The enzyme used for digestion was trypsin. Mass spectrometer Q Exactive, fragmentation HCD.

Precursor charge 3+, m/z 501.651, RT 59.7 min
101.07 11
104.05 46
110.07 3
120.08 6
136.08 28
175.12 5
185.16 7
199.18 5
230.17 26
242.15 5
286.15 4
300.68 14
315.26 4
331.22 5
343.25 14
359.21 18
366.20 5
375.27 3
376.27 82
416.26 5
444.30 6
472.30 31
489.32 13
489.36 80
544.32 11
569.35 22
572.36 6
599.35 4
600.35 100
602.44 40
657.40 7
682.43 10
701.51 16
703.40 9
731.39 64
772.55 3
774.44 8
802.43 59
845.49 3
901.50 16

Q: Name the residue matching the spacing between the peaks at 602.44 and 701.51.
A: Observed difference: 99.07. Matching residue: valine (V). Residue mass: 99.07.

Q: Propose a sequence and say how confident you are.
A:
  [TMT6plex]-EIQMAVLLK[TMT6plex]: 99%

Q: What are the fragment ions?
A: {"y1": 376.27, "y2": 489.36, "y3": 602.44, "y4": 701.51, "y5": 772.55, "b1": 359.21, "b2": 472.30, "b3": 600.35, "b4": 731.39, "b5": 802.43, "b6": 901.50, "a1": 331.22, "a2": 444.30, "a3": 572.36, "a4": 703.40, "a5": 774.44, "int(IQ)": 242.15, "Imm-Q": 101.07, "Imm-M": 104.05, "whole tag": 230.17}
Another precursor seems to contribute: [TMT6plex]-LPEIYIQLQR [z=3] - y1 175.12, y3 416.26, y4 544.32, b3 569.35, y5 657.40, b4 682.43, b5 845.49